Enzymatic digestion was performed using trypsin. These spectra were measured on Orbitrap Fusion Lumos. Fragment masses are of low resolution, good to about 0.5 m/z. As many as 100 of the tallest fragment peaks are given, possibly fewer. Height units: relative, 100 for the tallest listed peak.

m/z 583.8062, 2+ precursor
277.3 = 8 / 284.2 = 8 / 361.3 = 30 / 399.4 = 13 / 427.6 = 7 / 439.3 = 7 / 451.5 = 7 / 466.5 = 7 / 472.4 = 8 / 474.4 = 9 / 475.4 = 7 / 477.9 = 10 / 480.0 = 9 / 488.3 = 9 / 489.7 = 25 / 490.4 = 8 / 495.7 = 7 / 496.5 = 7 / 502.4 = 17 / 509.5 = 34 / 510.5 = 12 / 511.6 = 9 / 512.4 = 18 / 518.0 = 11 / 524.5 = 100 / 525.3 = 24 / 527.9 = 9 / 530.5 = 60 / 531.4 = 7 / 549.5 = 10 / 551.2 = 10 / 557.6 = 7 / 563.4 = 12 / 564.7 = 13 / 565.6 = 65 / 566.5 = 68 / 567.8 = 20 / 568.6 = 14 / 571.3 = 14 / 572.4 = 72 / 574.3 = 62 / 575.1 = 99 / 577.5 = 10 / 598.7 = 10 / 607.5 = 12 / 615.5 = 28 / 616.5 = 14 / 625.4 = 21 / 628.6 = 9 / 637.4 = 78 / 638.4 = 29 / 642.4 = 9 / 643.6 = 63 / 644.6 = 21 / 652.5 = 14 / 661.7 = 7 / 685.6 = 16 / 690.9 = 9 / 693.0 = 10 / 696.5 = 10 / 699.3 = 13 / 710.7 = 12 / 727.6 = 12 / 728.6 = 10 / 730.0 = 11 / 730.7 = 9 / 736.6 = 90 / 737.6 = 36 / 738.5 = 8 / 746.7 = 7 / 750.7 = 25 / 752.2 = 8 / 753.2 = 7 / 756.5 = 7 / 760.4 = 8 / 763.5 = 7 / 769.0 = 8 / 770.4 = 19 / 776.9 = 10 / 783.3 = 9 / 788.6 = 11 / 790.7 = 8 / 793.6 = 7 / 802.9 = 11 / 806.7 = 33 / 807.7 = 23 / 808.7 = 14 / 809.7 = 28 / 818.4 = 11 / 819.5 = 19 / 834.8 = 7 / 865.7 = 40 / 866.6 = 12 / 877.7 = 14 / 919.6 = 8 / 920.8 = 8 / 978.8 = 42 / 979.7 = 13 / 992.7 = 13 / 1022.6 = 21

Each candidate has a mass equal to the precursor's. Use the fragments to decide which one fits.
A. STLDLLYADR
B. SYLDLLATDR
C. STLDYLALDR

Option A.

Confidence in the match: very strong
What each peak is: [(284.2, "b3-H2O"), (361.3, "y3"), (399.4, "b4-H2O"), (512.4, "b5-H2O"), (524.5, "y4"), (525.3, "y4 13C"), (530.5, "b5"), (531.4, "b5 13C"), (575.1, "p-H2O++"), (637.4, "y5"), (638.4, "y5 13C"), (643.6, "b6"), (644.6, "b6 13C"), (750.7, "y6"), (788.6, "b7-H2O"), (806.7, "b7"), (865.7, "y7"), (866.6, "y7 13C"), (877.7, "b8"), (978.8, "y8"), (979.7, "y8 13C"), (992.7, "b9")]